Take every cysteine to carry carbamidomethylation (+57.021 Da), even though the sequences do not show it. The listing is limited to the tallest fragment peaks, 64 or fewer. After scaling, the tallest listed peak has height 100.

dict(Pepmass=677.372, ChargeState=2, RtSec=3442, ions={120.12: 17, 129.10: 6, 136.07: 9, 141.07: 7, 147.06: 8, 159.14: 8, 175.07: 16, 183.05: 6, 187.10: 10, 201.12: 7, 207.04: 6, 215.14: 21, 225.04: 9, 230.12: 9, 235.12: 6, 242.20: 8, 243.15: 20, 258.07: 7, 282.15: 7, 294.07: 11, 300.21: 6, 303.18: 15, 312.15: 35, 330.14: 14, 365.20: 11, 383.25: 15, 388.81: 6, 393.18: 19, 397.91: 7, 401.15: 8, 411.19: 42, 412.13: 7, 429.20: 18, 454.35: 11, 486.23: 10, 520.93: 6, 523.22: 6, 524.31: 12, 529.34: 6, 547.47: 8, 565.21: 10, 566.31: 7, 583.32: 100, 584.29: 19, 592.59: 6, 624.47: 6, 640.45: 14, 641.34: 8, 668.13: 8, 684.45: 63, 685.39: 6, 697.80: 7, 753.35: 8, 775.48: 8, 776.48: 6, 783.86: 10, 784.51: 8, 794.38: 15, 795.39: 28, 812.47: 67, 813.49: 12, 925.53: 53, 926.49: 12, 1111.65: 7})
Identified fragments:
583.32 → y5
812.47 → y7
684.45 → y6
925.53 → y8
411.19 → b4-H2O
312.15 → b3-H2O
795.39 → y7-NH3
215.14 → a2
243.15 → b2
584.29 → y5 isotope
429.20 → b4
175.07 → y1
794.38 → y7-H2O
330.14 → b3
926.49 → y8 isotope
524.31 → b5-H2O
813.49 → y7 isotope
454.35 → y8-H2O++
486.23 → y4
225.04 → b2-H2O
401.15 → a4
753.35 → b7-H2O
412.13 → b4-H2O isotope
1111.65 → y10
685.39 → y6 isotope
Match: ELSVIQTPPVDR [almost certain]
PTMs: none
Theoretical neutral mass: 1352.7300 Da
Bond coverage: 8 of 11
Measured neutral mass: 1352.729 Da
Order not shown by the fragments: E1-L2, P9-D11

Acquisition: The study covers Rhizobium sp. Leaf68 and Sphingomonas sp. Leaf257. Proteins were cut into peptides with trypsin. Acquired on Orbitrap Fusion with HCD. Fragments were measured at unit resolution, so match them within 0.5 m/z.